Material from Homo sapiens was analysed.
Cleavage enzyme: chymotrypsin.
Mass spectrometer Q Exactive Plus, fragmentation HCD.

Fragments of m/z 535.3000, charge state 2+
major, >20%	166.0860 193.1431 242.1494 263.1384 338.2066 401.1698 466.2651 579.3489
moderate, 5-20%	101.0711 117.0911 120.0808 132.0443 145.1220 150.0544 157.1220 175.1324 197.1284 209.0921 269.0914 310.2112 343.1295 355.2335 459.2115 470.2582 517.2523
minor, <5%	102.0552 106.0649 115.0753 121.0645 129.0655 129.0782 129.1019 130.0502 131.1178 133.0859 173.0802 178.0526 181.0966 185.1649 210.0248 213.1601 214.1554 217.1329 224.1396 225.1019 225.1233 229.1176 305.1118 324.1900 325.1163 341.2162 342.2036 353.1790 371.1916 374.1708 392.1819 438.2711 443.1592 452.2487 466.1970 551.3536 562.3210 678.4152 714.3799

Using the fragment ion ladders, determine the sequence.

The precursor ion (m/z 535.3000, charge 2+) has a neutral mass of 1068.585 Da.

y ladder, read from the C-terminal end, beginning with water plus a proton (19.018):
y1 166.0860: +147.0682 = F
y2 263.1384: +97.0524 = P
y3 392.1819: +129.0435 = E
Step from the last y ion to MH+: 677.41 = residues left unassigned

Beginning at a proton (1.007), read the b ions from the N-terminus:
b 225.1233: +224.1160 = residues left unassigned
b 338.2066: +113.0833 = L/I
b 466.2651: +128.0585 = Q
b 579.3489: +113.0838 = L/I
b 678.4152: +99.0663 = V
Difference between MH+ less water and the last b ion: 373.17 = residues left unassigned

So far the sequence reads (224.1160 Da)LQLVEPF, with masses in place of the unread parts. L = Leu or Ile.

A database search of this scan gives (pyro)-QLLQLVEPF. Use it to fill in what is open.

(pyro)-QL accounts for the 224.1160 gap (calc. 224.116).
Its calculated mass is 1068.586 Da, and the precursor gives 1068.585.

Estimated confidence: secure
Peak assignments: {"101.07": "imm Q", "102.06": "imm E", "120.08": "imm F", "166.09": "y1", "185.16": "int LV-CO", "197.13": "a2", "213.16": "int LV", "214.16": "int LQ-CO", "225.12": "b2", "229.12": "int VE", "242.15": "int LQ", "263.14": "y2", "310.21": "a3", "324.19": "int LVE-H2O", "338.21": "b3", "341.22": "int QLV", "342.20": "int LVE", "355.23": "int LLQ", "374.17": "y3-H2O", "392.18": "y3", "438.27": "a4", "466.27": "b4", "470.26": "int QLVE", "551.35": "a5", "562.32": "b5-NH3", "579.35": "b5", "678.42": "b6", "714.38": "y6-H2O"}